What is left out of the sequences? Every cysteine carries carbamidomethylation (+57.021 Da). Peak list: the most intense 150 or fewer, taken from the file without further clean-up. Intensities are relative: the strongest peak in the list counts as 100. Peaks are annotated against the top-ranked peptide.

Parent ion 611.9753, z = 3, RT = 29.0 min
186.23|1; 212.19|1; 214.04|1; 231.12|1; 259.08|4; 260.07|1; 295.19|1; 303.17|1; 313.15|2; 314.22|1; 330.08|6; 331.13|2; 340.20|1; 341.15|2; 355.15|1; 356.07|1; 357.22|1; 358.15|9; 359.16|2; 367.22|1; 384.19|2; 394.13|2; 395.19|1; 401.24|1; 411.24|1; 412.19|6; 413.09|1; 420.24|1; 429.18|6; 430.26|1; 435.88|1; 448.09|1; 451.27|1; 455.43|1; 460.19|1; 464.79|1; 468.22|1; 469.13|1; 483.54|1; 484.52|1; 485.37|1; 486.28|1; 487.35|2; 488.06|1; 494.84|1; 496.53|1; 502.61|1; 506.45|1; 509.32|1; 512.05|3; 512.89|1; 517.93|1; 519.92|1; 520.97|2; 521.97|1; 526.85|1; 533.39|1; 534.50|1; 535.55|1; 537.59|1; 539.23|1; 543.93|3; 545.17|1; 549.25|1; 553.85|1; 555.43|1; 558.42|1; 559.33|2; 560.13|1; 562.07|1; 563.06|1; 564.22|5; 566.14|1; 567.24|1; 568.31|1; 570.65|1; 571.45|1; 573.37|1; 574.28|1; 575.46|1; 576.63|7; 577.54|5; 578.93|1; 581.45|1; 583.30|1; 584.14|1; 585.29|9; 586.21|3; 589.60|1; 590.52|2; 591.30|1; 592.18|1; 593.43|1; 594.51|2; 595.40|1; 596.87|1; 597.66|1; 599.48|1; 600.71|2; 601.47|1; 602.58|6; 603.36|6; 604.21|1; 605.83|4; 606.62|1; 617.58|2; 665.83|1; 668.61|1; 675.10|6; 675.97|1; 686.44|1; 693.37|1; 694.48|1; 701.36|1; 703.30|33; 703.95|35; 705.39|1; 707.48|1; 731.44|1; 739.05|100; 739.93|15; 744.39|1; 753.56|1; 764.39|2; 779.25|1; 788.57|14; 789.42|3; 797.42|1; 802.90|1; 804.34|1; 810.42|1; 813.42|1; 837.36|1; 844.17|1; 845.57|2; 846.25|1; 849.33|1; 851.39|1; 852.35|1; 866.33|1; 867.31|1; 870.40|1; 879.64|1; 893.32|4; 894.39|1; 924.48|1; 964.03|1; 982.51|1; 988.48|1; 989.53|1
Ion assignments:
* 259.08 = b3
* 358.15 = b4
* 359.16 = b4 M+1
* 429.18 = b5
* 430.26 = b5 M+1
* 543.93 = y9^2+
* 564.22 = y15^3+
* 617.58 = y10^2+
* 675.10 = y11^2+
* 703.30 = y12^2+
* 739.05 = y13^2+
* 788.57 = y14^2+
* 845.57 = y15^2+
Suggested sequence: SGNVAGDFLPSESELRR 0.99
Chemical formula: C77H124N24O28 | Error: +1.3 ppm | Bonds covered: 7 of 16 | Order taken from the database: S1-G2, L9-R17

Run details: Source organism: Eubacterium limosum. Conditions of this sample: strain: ATCC 8486; genome: CP019962.1; material: cells; treatment: gamma-butyrobetaine as growth substrate; dose: 50 mM; medium: defined anaerobic low salt medium. The proteins underwent trypsin digestion. Which instrument? Orbitrap Fusion. Fragment tolerance: 0.5 m/z.